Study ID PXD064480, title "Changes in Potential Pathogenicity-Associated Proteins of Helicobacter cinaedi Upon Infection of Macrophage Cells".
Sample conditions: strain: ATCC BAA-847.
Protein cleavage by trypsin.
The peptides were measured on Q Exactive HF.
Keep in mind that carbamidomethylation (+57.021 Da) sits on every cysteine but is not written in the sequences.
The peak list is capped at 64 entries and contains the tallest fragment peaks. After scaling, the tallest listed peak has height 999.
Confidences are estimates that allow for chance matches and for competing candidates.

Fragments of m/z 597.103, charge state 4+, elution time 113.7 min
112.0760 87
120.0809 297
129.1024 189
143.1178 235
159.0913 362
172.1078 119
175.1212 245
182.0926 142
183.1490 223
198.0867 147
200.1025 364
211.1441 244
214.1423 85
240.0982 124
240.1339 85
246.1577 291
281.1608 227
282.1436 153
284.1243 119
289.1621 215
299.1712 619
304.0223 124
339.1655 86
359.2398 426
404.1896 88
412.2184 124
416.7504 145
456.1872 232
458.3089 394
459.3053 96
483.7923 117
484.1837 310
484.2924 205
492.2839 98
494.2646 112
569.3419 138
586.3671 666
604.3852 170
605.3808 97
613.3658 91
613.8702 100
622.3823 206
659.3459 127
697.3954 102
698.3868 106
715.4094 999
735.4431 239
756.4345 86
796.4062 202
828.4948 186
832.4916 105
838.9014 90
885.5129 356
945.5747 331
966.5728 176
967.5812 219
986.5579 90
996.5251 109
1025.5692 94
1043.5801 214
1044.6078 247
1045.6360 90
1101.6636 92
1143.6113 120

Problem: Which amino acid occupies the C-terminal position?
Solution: It is arginine (R).

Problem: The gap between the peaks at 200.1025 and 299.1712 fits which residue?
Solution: Observed 99.0687, residue mass 99.0684, matched to valine (V).

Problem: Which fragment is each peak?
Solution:
- a2, 172.1078
- y1, 175.1212
- b2-H2O, 182.0926
- int PL-CO, 183.1490
- b2, 200.1025
- int PL, 211.1441
- y2, 246.1577
- b3-H2O, 281.1608
- b3-NH3, 282.1436
- int PDA, 284.1243
- b3, 299.1712
- y3, 359.2398
- int KPDA, 412.2184
- y4, 458.3089
- b5-NH3, 492.2839
- y5-NH3, 569.3419
- y5, 586.3671
- b6-H2O, 604.3852
- b12-H2O 2+, 613.3658
- b12-H2O 2+ isotope, 613.8702
- y6-H2O, 697.3954
- y6-NH3, 698.3868
- y6, 715.4094
- y7, 828.4948
- y8, 885.5129
- y9, 986.5579
- y10-H2O, 1025.5692
- y10, 1043.5801

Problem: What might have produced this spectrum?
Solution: QAVPLLKPDAPIVGTGIEQVIAR
Certainty: high, 99%

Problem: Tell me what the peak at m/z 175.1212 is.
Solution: You are looking at y1 at m/z 175.1212, which corresponds to the last residue (R), charge 1+.

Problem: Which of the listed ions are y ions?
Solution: y1, y2, y3, y4, y5, y6, y7, y8, y9 and y10.

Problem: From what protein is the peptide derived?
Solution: Multifunctional fusion protein (rpoB, A0ABN0B7Z4), residues 703 to 725.